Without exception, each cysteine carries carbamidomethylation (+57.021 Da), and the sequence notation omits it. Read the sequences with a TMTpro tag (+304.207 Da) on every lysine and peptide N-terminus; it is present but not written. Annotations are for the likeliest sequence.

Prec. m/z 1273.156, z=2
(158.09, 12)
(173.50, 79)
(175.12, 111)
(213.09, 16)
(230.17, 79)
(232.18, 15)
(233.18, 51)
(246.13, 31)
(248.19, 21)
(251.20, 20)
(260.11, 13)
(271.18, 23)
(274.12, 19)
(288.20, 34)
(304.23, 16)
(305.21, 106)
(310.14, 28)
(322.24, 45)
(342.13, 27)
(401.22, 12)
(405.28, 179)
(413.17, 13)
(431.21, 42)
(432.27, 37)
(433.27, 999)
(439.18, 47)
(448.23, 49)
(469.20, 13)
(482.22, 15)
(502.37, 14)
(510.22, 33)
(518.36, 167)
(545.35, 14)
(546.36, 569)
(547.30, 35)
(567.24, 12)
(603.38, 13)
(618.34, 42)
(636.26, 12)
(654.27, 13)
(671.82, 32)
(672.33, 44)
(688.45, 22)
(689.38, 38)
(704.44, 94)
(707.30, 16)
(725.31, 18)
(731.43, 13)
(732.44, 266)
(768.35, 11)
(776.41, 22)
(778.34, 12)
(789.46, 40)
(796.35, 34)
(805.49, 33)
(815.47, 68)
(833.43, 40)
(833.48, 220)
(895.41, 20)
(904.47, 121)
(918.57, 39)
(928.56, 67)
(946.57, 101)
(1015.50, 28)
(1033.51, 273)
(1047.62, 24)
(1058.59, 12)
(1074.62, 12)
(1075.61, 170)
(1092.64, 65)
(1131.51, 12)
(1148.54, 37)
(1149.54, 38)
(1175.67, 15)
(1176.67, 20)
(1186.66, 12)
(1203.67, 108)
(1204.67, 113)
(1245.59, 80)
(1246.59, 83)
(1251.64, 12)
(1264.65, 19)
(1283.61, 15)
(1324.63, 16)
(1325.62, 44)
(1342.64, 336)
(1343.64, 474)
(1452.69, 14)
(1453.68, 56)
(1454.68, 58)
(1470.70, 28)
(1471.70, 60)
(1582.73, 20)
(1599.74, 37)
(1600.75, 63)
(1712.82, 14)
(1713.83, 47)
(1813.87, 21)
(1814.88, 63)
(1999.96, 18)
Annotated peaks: [(175.12, "y1 +R"), (288.20, "y2 +L"), (448.23, "y3 +C"), (547.30, "y4 +V"), (618.34, "y5 +A"), (689.38, "y6 +A"), (776.41, "y7 +S"), (833.43, "y8 +G"), (904.47, "y9 +A"), (1033.51, "y10 +E"), (1148.54, "y11 +D"), (1245.59, "y12 +P"), (1342.64, "y13 +P"), (671.82, "y13++"), (1470.70, "y14 +Q"), (1599.74, "y15 +E"), (1712.82, "y16 +L"), (1813.87, "y17 +T"), (1999.96, "y18 +W"), (433.27, "b1 +Q"), (546.36, "b2 +I"), (732.44, "b3 +W"), (833.48, "b4 +T"), (946.57, "b5 +L"), (1075.61, "b6 +E"), (1203.67, "b7 +Q"), (158.09, "y1-NH3"), (271.18, "y2-NH3"), (431.21, "y3-NH3"), (1015.50, "y10-H2O"), (1131.51, "y11-NH3"), (1324.63, "y13-H2O"), (1325.62, "y13-NH3"), (1452.69, "y14-H2O"), (1453.68, "y14-NH3"), (815.47, "b4-H2O"), (928.56, "b5-H2O"), (1058.59, "b6-NH3"), (405.28, "a1"), (518.36, "a2"), (704.44, "a3"), (805.49, "a4"), (918.57, "a5"), (1047.62, "a6"), (1175.67, "a7"), (1264.65, "parent-NH3++"), (213.09, "PD internal"), (246.13, "CL-CO internal"), (260.11, "VC internal"), (274.12, "CL internal"), (310.14, "PPD internal"), (342.13, "PDE internal"), (401.22, "IWT internal"), (413.17, "PDEA internal"), (439.18, "PPDE internal"), (510.22, "PPDEA internal"), (567.24, "PPDEAG internal"), (305.21, "cleaved tag"), (672.33, "y13++ iso1"), (1149.54, "y11 iso1"), (1176.67, "a7 iso1"), (1204.67, "b7 iso1"), (1246.59, "y12 iso1"), (1343.64, "y13 iso1"), (1454.68, "y14-NH3 iso1"), (1600.75, "y15 iso1")]
Candidate: QIWTLEQPPDEAGSAAVCLR
Chance of being right: 99%
Chemical formula: C105[13C]7H178N28[15N]2O35S | Calculated mass: 2544.2967 Da | Protein: Fascin (Fscn1, P85845) | Taxon: Rattus norvegicus | Residues whose order the peaks leave open: none

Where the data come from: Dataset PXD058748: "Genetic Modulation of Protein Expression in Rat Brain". The sample derives from Rattus norvegicus. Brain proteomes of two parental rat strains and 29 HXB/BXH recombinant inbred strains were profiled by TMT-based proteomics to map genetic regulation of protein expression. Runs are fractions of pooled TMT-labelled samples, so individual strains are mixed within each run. Enzyme: trypsin. These are HCD spectra acquired on Orbitrap Fusion.